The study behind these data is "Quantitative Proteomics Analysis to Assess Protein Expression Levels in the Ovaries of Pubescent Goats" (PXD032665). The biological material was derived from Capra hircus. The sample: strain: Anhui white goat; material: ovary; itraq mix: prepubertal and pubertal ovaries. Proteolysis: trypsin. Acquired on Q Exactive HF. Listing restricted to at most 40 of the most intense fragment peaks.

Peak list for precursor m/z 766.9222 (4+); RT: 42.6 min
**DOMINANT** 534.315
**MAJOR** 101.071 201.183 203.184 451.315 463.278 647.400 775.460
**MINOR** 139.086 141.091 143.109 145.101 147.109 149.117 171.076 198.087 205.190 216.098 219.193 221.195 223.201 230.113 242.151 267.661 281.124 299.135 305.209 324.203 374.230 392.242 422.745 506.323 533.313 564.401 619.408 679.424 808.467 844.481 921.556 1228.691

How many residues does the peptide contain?
Peptide length = 19 residues.

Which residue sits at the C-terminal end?
Lysine [K].

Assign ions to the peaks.
imm. Q at 101.071; internal QS-H2O at 198.087; internal QS at 216.098; internal TQ at 230.113; internal LQ at 242.151; whole tag at 305.209; b1 at 392.242; y1 at 451.315; b2 at 463.278; a3 at 506.323; b3 at 534.315; y2 at 564.401; a4 at 619.408; b4 at 647.400; y3 at 679.424; b5 at 775.460; y4 at 808.467; b6-H2O at 844.481; y5 at 921.556

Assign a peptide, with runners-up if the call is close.
1. (+304.21)-SAALQSTQSQEEFK(+304.21)LEDLK(+304.21) | 0.99

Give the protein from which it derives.
Axin interactor, dorsalization-associated protein (AIDA, A0A452DU64), residues 74 to 92.

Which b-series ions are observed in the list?
b1, b2, b3, b4 and b5.